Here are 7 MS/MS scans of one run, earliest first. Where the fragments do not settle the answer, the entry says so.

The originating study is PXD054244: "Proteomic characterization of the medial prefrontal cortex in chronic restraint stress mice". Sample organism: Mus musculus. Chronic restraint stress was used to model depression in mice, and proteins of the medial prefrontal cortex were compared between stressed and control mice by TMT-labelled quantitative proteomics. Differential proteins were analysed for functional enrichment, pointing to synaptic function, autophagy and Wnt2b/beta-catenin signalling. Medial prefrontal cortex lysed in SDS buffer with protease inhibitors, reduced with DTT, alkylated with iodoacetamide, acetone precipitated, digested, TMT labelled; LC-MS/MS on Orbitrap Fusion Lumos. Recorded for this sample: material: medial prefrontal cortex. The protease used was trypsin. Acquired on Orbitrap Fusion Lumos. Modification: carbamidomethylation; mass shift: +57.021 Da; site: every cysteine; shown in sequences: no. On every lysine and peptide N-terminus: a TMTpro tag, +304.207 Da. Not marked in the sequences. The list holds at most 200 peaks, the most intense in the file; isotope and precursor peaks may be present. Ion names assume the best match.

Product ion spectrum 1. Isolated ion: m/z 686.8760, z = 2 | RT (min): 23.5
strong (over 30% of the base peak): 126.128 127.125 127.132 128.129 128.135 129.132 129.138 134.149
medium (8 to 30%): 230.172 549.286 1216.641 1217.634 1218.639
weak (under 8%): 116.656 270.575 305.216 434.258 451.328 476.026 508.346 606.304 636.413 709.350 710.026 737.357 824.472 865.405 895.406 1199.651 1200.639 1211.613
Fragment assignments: 451.328 y1 | 508.346 y2 | 636.413 y3 | 824.472 y5 | 434.258 b1 | 549.286 b2 | 606.304 b3 | 737.357 b4 | 865.405 b5 | 305.216 tag ion | 126.128 tag reporter | 127.125 tag reporter | 127.132 tag reporter | 128.129 tag reporter | 128.135 tag reporter | 129.132 tag reporter | 129.138 tag reporter | 134.149 tag reporter
Candidates, best first:
#1 EDGMQGK	very high, 99%
Elemental formula: C45[13C]14H99N11[15N]4O19S
Share of listed intensity explained: 88%
Bond coverage: 6 of 6
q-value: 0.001
Precursor neutral mass: 1371.737 Da

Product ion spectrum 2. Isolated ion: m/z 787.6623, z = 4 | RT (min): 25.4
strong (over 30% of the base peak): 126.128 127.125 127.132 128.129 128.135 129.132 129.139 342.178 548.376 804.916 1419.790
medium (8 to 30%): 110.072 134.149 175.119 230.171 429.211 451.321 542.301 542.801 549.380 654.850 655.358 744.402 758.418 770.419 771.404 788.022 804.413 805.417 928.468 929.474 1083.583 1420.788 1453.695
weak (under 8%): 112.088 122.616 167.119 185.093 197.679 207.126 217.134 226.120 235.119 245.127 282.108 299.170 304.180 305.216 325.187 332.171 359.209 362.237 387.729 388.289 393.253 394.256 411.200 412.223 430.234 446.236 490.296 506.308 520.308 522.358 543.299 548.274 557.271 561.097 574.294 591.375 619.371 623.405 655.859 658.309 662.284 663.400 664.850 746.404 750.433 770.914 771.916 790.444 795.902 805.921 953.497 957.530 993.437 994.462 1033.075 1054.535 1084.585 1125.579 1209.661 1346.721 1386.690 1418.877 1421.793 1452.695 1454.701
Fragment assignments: 451.321 y1 | 548.376 y2 | 663.400 y3 | 750.433 y4 | 1209.661 y8 | 1346.721 y9 | 362.237 b1 | 490.296 b2 | 387.729 b4 2+ | 1083.583 b7 | 542.301 b7 2+ | 654.850 b9 2+ | 804.413 b12 2+ | 664.850 y9-H2O 2+ | 795.902 b12-NH3 2+ | 332.171 internal PPH | 662.284 internal PFNTSD | 110.072 Imm-H | 112.088 Imm-R-NH3 | 305.216 tag ion | 126.128 tag reporter | 127.125 tag reporter | 127.132 tag reporter | 128.129 tag reporter | 128.135 tag reporter | 129.132 tag reporter | 129.139 tag reporter | 134.149 tag reporter | 542.801 b7 2+ M+1 | 543.299 b7 2+ M+2 | 549.380 y2 M+1 | 655.358 b9 2+ M+1 | 655.859 b9 2+ M+2 | 804.916 b12 2+ M+1 | 805.417 b12 2+ M+2 | 805.921 b12 2+ M+3 | 1084.585 b7 M+1
Candidates, best first:
#1 GQQRPPDPQPSDPPHPFNTSDPK	very high, 99%
Elemental formula: C126[13C]14H213N35[15N]4O43
Share of listed intensity explained: 63%
Bond coverage: 12 of 22
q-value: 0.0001
Precursor neutral mass: 3146.620 Da

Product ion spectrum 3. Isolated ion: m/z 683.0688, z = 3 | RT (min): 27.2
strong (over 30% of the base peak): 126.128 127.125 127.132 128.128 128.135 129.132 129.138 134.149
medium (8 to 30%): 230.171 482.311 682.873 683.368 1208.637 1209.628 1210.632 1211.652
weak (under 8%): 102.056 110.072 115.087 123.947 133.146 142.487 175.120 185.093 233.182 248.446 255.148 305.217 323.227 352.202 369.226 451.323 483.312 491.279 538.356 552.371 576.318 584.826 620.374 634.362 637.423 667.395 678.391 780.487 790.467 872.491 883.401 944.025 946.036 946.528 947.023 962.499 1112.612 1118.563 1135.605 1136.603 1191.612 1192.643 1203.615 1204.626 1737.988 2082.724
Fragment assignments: 451.323 y1 | 538.356 y2 | 667.395 y3 | 780.487 y4 | 634.362 b8 2+ | 102.056 Imm-E | 110.072 Imm-H | 305.217 tag ion | 126.128 tag reporter | 127.125 tag reporter | 127.132 tag reporter | 128.128 tag reporter | 128.135 tag reporter | 129.132 tag reporter | 129.138 tag reporter | 133.146 tag reporter | 134.149 tag reporter
Candidates, best first:
#1 RQHVEAIELESK	high, 90%
Elemental formula: C77[13C]14H153N21[15N]4O27
Share of listed intensity explained: 74%
Bond coverage: 4 of 11
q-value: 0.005
Precursor neutral mass: 2046.185 Da

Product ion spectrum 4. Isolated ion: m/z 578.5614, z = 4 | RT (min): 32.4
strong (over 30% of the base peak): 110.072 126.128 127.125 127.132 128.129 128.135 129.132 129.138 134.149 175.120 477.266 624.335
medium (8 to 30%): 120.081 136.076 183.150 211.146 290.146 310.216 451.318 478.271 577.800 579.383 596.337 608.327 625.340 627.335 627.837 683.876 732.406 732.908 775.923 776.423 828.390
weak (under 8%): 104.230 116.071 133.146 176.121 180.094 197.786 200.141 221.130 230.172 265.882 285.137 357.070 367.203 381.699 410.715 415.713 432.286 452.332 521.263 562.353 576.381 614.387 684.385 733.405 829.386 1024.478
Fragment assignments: 175.120 y1 | 290.146 y2 | 828.390 y7 | 521.263 y9 2+ | 627.335 y11 2+ | 683.876 y12 2+ | 732.406 y13 2+ | 775.923 y14 2+ | 477.266 b2 | 624.335 b3 | 1024.478 y9-NH3 | 415.713 b5-H2O 2+ | 596.337 a3 | 183.150 internal PI-CO | 211.146 internal PI | 285.137 internal FH | 310.216 internal PIV | 110.072 Imm-H | 120.081 Imm-F | 126.128 tag reporter | 127.125 tag reporter | 127.132 tag reporter | 128.129 tag reporter | 128.135 tag reporter | 129.132 tag reporter | 129.138 tag reporter | 133.146 tag reporter | 134.149 tag reporter | 176.121 y1 M+1 | 478.271 b2 M+1 | 625.340 b3 M+1 | 627.837 y11 2+ M+1 | 732.908 y13 2+ M+1 | 733.405 y13 2+ M+2 | 776.423 y14 2+ M+1 | 829.386 y7 M+1
Candidates, best first:
#1 GDFHSPIVLGRPPNTEDR	very high, 99%
Elemental formula: C95[13C]7H160N28[15N]2O31
Share of listed intensity explained: 84%
Bond coverage: 10 of 17
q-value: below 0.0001
Precursor neutral mass: 2310.216 Da

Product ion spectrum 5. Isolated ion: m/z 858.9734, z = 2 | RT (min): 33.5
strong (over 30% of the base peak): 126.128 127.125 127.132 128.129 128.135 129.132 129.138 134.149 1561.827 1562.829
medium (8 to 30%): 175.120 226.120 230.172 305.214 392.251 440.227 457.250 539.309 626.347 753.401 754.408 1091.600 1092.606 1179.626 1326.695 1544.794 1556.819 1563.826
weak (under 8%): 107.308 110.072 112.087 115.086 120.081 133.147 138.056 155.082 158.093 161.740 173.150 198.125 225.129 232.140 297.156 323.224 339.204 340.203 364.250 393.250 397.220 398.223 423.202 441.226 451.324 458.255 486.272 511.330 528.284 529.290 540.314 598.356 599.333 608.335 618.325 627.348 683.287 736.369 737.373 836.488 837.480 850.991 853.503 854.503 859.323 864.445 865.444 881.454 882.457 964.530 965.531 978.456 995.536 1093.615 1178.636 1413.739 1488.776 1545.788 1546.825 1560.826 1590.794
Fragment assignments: 175.120 y1 | 232.140 y2 | 457.250 y4 | 528.284 y5 | 599.333 y6 | 753.401 y8 | 881.454 y9 | 1091.600 y11 | 1178.636 y12 | 392.251 b1 | 539.309 b2 | 626.347 b3 | 836.488 b5 | 964.530 b6 | 158.093 y1-NH3 | 440.227 y4-NH3 | 736.369 y8-NH3 | 864.445 y9-NH3 | 608.335 b3-H2O | 364.250 a1 | 511.330 a2 | 598.356 a3 | 226.120 internal PGA | 297.156 internal APQ | 339.204 internal PLQ | 112.087 Imm-R-NH3 | 120.081 Imm-F | 305.214 tag ion | 126.128 tag reporter | 127.125 tag reporter | 127.132 tag reporter | 128.129 tag reporter | 128.135 tag reporter | 129.132 tag reporter | 129.138 tag reporter | 133.147 tag reporter | 134.149 tag reporter | 340.203 internal PLQ M+1 | 393.250 b1 M+1 | 441.226 y4-NH3 M+1 | 458.255 y4 M+1 | 540.314 b2 M+1 | 627.348 b3 M+1 | 737.373 y8-NH3 M+1 | 754.408 y8 M+1 | 865.444 y9-NH3 M+1 | 882.457 y9 M+1 | 965.531 b6 M+1 | 1092.606 y11 M+1 | 1093.615 y11 M+2
Candidates, best first:
#1 SFSPLQPGAAPQGR	very high, 99%
Elemental formula: C70[13C]7H122N20[15N]2O22
Share of listed intensity explained: 78%
Bond coverage: 10 of 13
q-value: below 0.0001
Precursor neutral mass: 1715.932 Da

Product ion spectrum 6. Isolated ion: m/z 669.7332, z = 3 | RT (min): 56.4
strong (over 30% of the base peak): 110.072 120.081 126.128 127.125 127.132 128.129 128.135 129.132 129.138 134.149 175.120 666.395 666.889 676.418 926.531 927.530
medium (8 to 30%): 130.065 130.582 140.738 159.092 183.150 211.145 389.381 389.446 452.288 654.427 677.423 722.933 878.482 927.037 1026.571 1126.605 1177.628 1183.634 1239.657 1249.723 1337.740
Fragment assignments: 175.120 y1 | 676.418 y5 | 878.482 y7 | 1126.605 y9 | 1239.657 y10 | 666.395 b9 2+ | 722.933 b10 2+ | 654.427 b3-NH3 | 183.150 internal PL-CO | 211.145 internal PL | 120.081 Imm-F | 126.128 tag reporter | 127.125 tag reporter | 127.132 tag reporter | 128.129 tag reporter | 128.135 tag reporter | 129.132 tag reporter | 129.138 tag reporter | 134.149 tag reporter | 677.423 y5 M+1
Candidates, best first:
#1 RPLPLTFSDLLQFR	high, 90%
Elemental formula: C88[13C]7H152N22[15N]2O23
Share of listed intensity explained: 73%
Bond coverage: 6 of 13
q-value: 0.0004
Precursor neutral mass: 2006.178 Da

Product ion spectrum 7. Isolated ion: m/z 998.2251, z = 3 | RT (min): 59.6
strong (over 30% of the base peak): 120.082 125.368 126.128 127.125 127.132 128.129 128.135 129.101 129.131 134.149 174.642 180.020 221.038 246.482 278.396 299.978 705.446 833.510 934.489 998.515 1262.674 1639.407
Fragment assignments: 934.489 y8 | 1262.674 y11 | 705.446 b4 | 833.510 b5 | 126.128 tag reporter | 127.125 tag reporter | 127.132 tag reporter | 128.129 tag reporter | 128.135 tag reporter | 129.131 tag reporter | 134.149 tag reporter
Candidates, best first:
#1 SVLTQPGAYSPVLISQLTQMASQLR	low, 60%
Precursor neutral mass: 2991.653 Da